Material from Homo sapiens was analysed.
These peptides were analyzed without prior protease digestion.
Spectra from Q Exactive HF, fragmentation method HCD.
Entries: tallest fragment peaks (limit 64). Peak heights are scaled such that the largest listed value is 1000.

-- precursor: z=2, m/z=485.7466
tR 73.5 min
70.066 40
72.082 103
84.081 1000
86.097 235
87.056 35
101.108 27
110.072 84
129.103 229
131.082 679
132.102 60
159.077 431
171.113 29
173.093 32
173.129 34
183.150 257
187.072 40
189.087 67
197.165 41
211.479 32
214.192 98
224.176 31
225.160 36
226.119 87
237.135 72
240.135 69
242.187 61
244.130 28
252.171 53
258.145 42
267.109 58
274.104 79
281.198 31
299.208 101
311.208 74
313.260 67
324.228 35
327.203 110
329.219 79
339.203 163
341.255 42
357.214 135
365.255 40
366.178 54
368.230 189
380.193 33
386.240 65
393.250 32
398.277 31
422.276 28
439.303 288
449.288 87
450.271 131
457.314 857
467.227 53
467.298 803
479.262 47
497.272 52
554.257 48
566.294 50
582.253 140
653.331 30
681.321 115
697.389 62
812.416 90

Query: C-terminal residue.
That is leucine or isoleucine (L/I).

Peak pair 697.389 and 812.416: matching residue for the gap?
Gap 115.027: aspartate (D), residue mass 115.027.

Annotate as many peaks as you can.
a2 = 131.082; b2 = 159.077; Imm-L/I = 86.097; y3 = 368.230; Imm-V = 72.082; y7 = 812.416; Imm-H = 110.072; b3 = 274.104; y4-H2O^2 = 240.135; y6 = 697.389; y1 = 132.102; EHV internal = 366.178; SLEH internal = 467.227; y4 = 497.272; y4-H2O = 479.262; LEH internal = 380.193

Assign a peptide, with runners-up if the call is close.
SADSLEHVL - 0.99